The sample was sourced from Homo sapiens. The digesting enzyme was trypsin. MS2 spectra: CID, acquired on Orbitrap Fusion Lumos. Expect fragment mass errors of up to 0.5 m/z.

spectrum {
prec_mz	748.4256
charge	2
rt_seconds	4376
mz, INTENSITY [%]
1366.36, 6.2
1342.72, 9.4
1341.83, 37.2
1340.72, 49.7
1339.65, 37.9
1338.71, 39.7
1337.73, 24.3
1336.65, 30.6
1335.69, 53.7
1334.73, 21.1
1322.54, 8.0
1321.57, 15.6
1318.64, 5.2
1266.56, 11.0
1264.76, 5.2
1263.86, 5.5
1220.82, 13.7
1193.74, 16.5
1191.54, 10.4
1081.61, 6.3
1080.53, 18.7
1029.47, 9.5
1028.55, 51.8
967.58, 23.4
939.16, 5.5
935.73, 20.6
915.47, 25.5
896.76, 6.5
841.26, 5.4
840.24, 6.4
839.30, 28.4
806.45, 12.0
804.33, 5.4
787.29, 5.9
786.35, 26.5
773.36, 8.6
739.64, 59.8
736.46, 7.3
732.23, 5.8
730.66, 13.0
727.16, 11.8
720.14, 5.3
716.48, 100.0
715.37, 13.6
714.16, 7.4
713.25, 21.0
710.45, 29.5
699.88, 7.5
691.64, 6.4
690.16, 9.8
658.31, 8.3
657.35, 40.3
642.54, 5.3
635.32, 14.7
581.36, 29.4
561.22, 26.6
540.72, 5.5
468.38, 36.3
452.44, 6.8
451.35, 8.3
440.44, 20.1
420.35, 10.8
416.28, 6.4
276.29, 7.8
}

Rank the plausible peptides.
(tmtpro)-YIEEQLLQR
Probability correct: 99%

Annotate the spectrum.
416.28 [y3], 657.35 [y5], 786.35 [y6], 915.47 [y7], 1028.55 [y8], 468.38 [b1], 581.36 [b2], 710.45 [b3], 839.30 [b4], 967.58 [b5], 1080.53 [b6], 1193.74 [b7], 1321.57 [b8], 440.44 [a1], 739.64 [p-H2O^2], 658.31 [y5 isotope], 787.29 [y6 isotope], 840.24 [b4 isotope], 1029.47 [y8 isotope], 1081.61 [b6 isotope], 1322.54 [b8 isotope]

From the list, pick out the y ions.
y3, y5, y6, y7 and y8.